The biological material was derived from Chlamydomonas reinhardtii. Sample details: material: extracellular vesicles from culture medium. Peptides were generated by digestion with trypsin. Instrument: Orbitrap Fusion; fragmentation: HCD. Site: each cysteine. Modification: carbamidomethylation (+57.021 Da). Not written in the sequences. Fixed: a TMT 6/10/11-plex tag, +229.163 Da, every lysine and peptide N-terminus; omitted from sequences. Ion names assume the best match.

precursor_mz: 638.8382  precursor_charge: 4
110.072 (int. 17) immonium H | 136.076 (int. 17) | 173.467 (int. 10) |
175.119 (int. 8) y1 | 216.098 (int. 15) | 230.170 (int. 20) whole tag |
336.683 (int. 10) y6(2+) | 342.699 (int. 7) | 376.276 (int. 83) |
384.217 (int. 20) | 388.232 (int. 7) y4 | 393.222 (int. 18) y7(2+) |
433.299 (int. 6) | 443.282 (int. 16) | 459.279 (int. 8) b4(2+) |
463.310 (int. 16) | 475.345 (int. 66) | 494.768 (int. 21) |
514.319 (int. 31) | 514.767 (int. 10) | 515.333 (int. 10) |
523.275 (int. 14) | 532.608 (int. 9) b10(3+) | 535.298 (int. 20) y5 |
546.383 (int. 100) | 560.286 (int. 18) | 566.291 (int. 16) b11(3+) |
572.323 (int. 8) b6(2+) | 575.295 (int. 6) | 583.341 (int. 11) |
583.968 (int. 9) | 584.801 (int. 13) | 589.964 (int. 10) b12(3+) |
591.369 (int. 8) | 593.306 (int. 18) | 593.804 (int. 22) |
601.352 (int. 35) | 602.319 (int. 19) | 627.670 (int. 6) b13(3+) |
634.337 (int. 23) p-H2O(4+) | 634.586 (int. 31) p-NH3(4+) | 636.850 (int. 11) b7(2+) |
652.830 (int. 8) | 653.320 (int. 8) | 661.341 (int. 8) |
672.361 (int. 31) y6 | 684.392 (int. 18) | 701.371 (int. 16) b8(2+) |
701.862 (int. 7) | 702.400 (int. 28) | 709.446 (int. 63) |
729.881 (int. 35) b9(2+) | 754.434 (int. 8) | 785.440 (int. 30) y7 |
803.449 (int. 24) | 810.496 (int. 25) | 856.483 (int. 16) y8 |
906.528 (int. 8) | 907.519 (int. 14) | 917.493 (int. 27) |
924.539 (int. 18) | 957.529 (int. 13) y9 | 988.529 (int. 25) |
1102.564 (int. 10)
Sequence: KSENPEEEGHTALHFAAAR (firm)
Molecular formula: C105[13C]8H176N30[15N]2O35 | Theoretical neutral mass: 2551.3185 Da | Mass error: +2.0 ppm | Backbone bonds with an ion: 12 of 18 | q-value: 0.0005 | Species: Chlamydomonas reinhardtii | Residues whose order the peaks leave open: K1-N4, P5-E6